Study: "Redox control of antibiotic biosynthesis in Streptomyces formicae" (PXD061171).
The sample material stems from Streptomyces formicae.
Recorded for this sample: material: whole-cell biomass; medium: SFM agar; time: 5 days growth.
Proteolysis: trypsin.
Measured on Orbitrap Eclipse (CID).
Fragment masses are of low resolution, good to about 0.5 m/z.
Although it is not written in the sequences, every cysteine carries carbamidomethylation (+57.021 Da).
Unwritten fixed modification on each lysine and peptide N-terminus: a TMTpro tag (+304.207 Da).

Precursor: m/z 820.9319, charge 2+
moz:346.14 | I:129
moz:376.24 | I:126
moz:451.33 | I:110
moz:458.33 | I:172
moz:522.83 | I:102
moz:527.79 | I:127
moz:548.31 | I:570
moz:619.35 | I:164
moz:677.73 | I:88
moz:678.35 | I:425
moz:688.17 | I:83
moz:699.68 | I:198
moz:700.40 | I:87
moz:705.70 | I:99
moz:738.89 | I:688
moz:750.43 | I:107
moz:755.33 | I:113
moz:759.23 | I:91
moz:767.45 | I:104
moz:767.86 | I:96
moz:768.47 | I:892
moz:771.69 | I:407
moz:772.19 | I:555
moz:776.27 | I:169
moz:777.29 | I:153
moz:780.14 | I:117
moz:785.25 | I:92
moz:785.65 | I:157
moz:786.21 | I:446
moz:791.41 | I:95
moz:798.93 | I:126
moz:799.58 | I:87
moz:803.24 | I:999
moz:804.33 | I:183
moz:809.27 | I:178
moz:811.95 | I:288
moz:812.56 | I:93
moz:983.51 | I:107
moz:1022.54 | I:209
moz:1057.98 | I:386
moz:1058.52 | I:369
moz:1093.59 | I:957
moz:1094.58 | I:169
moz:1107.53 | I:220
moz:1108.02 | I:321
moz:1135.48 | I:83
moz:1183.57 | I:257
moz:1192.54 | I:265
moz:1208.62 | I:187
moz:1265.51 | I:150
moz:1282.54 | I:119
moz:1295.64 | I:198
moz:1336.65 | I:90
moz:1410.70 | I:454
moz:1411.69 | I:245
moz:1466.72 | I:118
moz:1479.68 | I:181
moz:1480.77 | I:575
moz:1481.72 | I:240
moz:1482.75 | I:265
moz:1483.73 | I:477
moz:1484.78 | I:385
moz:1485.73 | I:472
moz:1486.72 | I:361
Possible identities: {"GADASYNAEVALR": "98%"}
Mods: only the fixed ones
Chemical formula: C64[13C]7H114N18[15N]2O24
Theoretical neutral mass: 1639.8490 Da
Matched intensity: 28%
Bond coverage: 8 of 12
Protein match: Anthranilate phosphoribosyltransferase (trpD, A0A291Q5S6)
Residues: 278-290
Organism: Streptomyces formicae
Fragment assignments:
* 1093.59 = y10
* 548.31 = b3
* 772.19 = y7
* 678.35 = a5
* 811.95 = parent-H2O^2
* 1183.57 = b9
* 1022.54 = y9
* 1208.62 = y11
* 458.33 = y4
* 1094.58 = y10 isotope
* 619.35 = b4
* 1265.51 = b10-NH3
* 1282.54 = b10
* 1466.72 = b12
* 755.33 = y7-NH3
* 983.51 = b7
* 1336.65 = b11-NH3